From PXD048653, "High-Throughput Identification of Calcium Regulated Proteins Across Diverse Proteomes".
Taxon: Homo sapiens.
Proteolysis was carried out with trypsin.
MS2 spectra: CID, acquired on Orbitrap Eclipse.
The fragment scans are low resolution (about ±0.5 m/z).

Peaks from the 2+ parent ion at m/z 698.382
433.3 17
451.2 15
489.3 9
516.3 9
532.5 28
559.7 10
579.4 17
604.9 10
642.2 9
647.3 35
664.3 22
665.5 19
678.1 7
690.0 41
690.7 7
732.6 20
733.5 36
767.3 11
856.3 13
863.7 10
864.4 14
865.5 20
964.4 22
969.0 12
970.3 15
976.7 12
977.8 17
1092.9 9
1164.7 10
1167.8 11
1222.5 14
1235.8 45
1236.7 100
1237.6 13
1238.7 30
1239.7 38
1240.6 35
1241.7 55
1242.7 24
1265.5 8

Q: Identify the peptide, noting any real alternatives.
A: {"[TMTpro]-QVAEMLSASR": 0.99}

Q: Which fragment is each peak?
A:
433.3 → b1
516.3 → y5-NH3
532.5 → b2
647.3 → y6-NH3
664.3 → y6
732.6 → b4
863.7 → b5
864.4 → y8
976.7 → b6

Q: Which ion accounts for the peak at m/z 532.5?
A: m/z 532.5 is assigned as b2, that is, the first 2 residues (QV), charge 1+.

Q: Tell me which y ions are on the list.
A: y6 and y8.